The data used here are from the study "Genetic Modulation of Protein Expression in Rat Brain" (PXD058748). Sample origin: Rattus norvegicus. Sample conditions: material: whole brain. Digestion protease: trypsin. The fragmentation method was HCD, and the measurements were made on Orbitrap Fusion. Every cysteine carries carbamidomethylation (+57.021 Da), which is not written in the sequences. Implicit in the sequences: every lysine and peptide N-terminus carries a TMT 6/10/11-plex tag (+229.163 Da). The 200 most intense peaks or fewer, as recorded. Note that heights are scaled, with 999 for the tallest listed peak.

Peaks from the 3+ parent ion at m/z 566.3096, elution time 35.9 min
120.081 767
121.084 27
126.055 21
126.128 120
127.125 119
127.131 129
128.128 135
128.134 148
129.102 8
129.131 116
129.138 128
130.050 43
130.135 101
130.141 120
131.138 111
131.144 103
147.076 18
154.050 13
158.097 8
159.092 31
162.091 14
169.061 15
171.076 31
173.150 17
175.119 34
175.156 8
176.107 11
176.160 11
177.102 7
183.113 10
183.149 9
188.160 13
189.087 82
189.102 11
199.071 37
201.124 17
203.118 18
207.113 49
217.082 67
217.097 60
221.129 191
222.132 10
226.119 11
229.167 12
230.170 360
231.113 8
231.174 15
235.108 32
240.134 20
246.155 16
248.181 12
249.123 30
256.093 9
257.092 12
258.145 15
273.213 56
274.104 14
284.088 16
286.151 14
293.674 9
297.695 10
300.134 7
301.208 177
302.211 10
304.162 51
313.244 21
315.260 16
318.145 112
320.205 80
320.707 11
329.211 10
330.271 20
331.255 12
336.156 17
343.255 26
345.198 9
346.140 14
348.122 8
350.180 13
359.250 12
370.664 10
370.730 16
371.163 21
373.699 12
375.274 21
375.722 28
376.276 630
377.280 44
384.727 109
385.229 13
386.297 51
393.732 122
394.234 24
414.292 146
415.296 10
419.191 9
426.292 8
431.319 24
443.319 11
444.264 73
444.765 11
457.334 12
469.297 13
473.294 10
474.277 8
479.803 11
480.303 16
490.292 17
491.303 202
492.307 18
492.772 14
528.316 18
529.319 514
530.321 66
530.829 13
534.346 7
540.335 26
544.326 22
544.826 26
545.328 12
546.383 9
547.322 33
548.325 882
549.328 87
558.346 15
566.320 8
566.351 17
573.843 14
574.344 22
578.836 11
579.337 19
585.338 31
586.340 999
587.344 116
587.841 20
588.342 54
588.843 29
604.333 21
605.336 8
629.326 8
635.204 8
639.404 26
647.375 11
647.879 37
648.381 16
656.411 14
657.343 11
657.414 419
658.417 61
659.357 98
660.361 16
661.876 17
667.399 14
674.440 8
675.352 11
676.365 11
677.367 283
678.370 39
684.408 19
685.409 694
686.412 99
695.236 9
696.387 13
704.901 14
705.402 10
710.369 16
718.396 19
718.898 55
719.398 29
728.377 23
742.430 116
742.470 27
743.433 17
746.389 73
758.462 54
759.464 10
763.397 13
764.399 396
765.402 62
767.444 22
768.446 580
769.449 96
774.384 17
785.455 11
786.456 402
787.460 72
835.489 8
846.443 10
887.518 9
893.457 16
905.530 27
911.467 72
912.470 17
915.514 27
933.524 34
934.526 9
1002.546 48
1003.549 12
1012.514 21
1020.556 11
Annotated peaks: 376.28 [y1], 491.30 [y2], 246.16 [y2++], 548.33 [y3], 677.37 [y4], 764.40 [y5], 911.47 [y6], 1012.51 [y7], 301.21 [b1], 414.29 [b2], 529.32 [b3], 586.34 [b4], 685.41 [b5], 786.46 [b6], 933.52 [b7], 1020.56 [b8], 359.25 [y1-NH3], 473.29 [y2-H2O], 474.28 [y2-NH3], 659.36 [y4-H2O], 746.39 [y5-H2O], 373.70 [y5-H2O++], 893.46 [y6-H2O], 667.40 [b5-H2O], 768.45 [b6-H2O], 915.51 [b7-H2O], 1002.55 [b8-H2O], 273.21 [a1], 386.30 [a2], 558.35 [a4], 657.41 [a5], 758.46 [a6], 905.53 [a7], 183.11 [internal-VT-H2O], 189.09 [internal-SE-CO], 199.07 [internal-SE-H2O], 201.12 [internal-VT], 207.11 [internal-FS-CO], 217.08 [internal-SE], 217.10 [internal-FS-H2O], 221.13 [internal-TF-CO], 231.11 [internal-TF-H2O], 235.11 [internal-FS], 240.13 [internal-GVT-H2O], 249.12 [internal-TF], 256.09 [internal-SEG-H2O], 258.15 [internal-GVT], 274.10 [internal-SEG], 318.15 [internal-TFS-H2O], 336.16 [internal-TFS], 120.08 [imm(F)], 230.17 [whole tag], 126.13 [reporter ion], 127.13 [reporter ion], 127.13 [reporter ion], 128.13 [reporter ion], 128.13 [reporter ion], 129.13 [reporter ion], 129.14 [reporter ion], 130.14 [reporter ion], 130.14 [reporter ion], 131.14 [reporter ion], 131.14 [reporter ion], 121.08 [imm(F) 13C], 222.13 [internal-TF-CO 13C], 231.17 [whole tag 13C], 302.21 [b1 13C], 377.28 [y1 13C], 415.30 [b2 13C], 492.31 [y2 13C], 530.32 [b3 13C], 549.33 [y3 13C], 587.34 [b4 13C], 588.34 [b4 13C2], 658.42 [a5 13C], 660.36 [y4-H2O 13C], 678.37 [y4 13C], 686.41 [b5 13C], 759.46 [a6 13C], 765.40 [y5 13C], 769.45 [b6-H2O 13C], 787.46 [b6 13C], 912.47 [y6 13C], 934.53 [b7 13C], 1003.55 [b8-H2O 13C]
Interpretation: AIDGVTFSEGDK
Est. probability: 99%
Chemical formula: C69[13C]8H123N15[15N]2O25
Share of listed intensity explained: 83%
Bonds covered: 11 of 11
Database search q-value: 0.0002
Protein: Neural cell adhesion molecule 2 (Ncam2, Q6RKB3)
Protein positions: 337-348
Organism: Rattus norvegicus